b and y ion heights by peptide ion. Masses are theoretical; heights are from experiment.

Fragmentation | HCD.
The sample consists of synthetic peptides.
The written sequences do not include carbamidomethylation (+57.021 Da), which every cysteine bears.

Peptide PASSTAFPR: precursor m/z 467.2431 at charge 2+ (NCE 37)
169.0972 53 b2
175.1190 13 y1
256.1292 12 b3
272.1717 20 y2
343.1612 2 b4
419.2401 10 y3
490.2773 22 y4
591.3250 31 y5
678.3569 33 y6
765.3890 97 y7
836.4261 100 y8

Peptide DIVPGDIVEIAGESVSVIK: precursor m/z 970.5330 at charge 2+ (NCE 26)
147.1128 1 y1
229.1183 14 b2
260.1969 3 y2
328.1867 7 b3
446.2973 2 y4
482.2609 4 b5
597.2878 1 b6
632.3978 2 y6
710.3719 3 b7
761.4404 1 y7
806.9432 100 y16^2
809.4404 2 b8
818.4618 10 y8
856.4775 13 y17^2
889.4989 9 y9
938.4829 2 b9
1002.5830 4 y10
1051.5670 2 b10
1122.6041 2 b11
1131.6256 8 y11
1230.6940 7 y12
1343.7781 2 y13
1458.8051 1 y14
1515.8264 1 y15
1612.8793 11 y16

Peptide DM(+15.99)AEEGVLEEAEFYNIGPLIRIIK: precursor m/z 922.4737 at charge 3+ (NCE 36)
147.1128 6 y1
260.1969 4 y2
263.0696 100 b2
334.1067 46 b3
373.2809 2 y3
426.8051 3 y7^2
455.3158 5 y8^2
463.1493 16 b4
511.8579 2 y9^2
529.3820 12 y4
568.8793 2 y10^2
592.1919 4 b5
642.4661 4 y5
649.2134 3 b6
723.9452 3 y12^2
748.2818 5 b7
755.5502 1 y6
788.4665 2 y13^2
823.9850 4 y14^2
852.6029 17 y7
861.3658 1 b8
888.5063 5 y15^2
909.6244 48 y8
953.0276 6 y16^2
990.4084 1 b9
1009.5697 13 y17^2
1022.7084 9 y9
1059.1039 3 y18^2
1087.6146 11 y19^2
1136.7513 13 y10
1152.1359 7 y20^2
1216.6572 4 y21^2
1252.1758 6 y22^2
1299.8147 8 y11
1319.5308 1 b12
1446.8832 2 y12

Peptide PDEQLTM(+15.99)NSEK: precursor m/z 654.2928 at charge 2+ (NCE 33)
147.1128 34 y1
213.0870 100 b2
342.1296 60 b3
363.1874 12 y3
470.1881 54 b4
477.2303 23 y4
583.2722 39 b5
624.2657 29 y5
725.3134 92 y6
838.3975 50 y7
966.4561 36 y8
1095.4987 32 y9
1210.5256 50 y10

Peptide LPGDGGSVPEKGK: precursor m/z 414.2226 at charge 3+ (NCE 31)
147.1128 3 y1
166.6183 1 y3^2
204.1343 11 y2
211.1441 3 b2
268.1656 1 b3
279.6659 49 y5^2
329.2001 1 y6^2
332.2292 21 y3
383.1925 2 b4
401.2269 1 y8^2
429.7376 3 y9^2
461.2718 11 y4
487.2511 2 y10^2
497.2354 5 b6
515.7618 5 y11^2
547.7775 1 b12^2
558.3246 100 y5
564.2882 18 y12^2
584.2675 16 b7
657.3930 3 y6
683.3359 2 b8
744.4250 2 y7
801.4465 2 y8
858.4680 3 y9
973.4949 2 y10
1030.5164 4 y11

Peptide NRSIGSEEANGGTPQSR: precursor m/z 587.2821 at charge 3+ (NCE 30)
175.1190 6 y1
244.1348 37 y4^2
262.1510 7 y2
408.7016 5 y8^2
437.2067 18 b8^2
471.2674 19 b4
472.7253 4 b9^2
487.2623 100 y4
528.2889 14 b5
558.2574 16 b11^2
615.3209 16 b6
645.3315 32 y6
702.3529 54 y7
744.3635 42 b7
816.3959 38 y8
873.4061 52 b8
887.4330 13 y9
944.4432 38 b9

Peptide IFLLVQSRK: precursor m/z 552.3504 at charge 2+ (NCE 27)
147.1128 15 y1
261.1598 100 b2
309.1901 3 y5^2
365.7321 8 y6^2
374.2438 58 b3
390.2459 10 y3
422.2742 74 y7^2
487.3279 17 b4
495.8084 53 y8^2
518.3045 43 y4
586.3963 5 b5
617.3729 74 y5
730.4570 81 y6
843.5411 97 y7
957.5880 4 b8
990.6095 14 y8

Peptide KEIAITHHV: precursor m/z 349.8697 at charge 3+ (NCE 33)
118.0863 5 y1
196.6057 2 y3^2
221.6366 1 b4^2
247.1295 10 y4^2
255.1452 100 y2
258.1448 13 b2
303.6715 2 y5^2
339.1901 1 y6^2
371.2289 17 b3
392.2041 20 y3
395.7321 1 y7^2
442.2660 31 b4
493.2518 24 y4
555.3501 3 b5
606.3358 5 y5
677.3729 7 y6
793.4567 1 b7

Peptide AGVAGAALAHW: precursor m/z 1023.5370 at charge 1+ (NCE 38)
129.0659 6 b2
205.0972 7 y1
228.1343 23 b3
299.1714 14 b4
342.1561 100 y2
356.1928 14 b5
413.1932 16 y3
427.2299 37 b6
498.2671 32 b7
526.2772 5 y4
597.3143 4 y5
611.3511 9 b8
668.3515 1 y6
682.3882 2 b9
725.3729 1 y7
819.4471 2 b10

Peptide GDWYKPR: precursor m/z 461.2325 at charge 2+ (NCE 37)
173.0557 5 b2
175.1190 25 y1
272.1717 51 y2
282.1686 2 y4^2
359.1350 4 b3
375.2083 5 y5^2
400.2667 43 y3
432.7218 3 y6^2
563.3300 100 y4
749.4093 20 y5

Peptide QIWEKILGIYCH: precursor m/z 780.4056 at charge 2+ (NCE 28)
156.0768 100 y1
242.1499 69 b2
316.1074 37 y2
479.1707 57 y3
502.2733 29 y8^2
649.2762 58 y5
659.8343 61 y10^2
716.3763 25 y11^2
762.3604 69 y6
1003.5394 48 y8
1081.6405 36 b9
1132.5819 26 y9
1318.6613 50 y10

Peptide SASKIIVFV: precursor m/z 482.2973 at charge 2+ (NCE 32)
118.0863 68 y1
159.0764 17 b2
246.1084 3 b3
265.1547 100 y2
300.6894 3 b6^2
364.2231 3 y3
374.2034 18 b4
487.2875 43 b5
600.3715 70 b6
699.4399 91 b7
805.5182 8 y7
846.5084 16 b8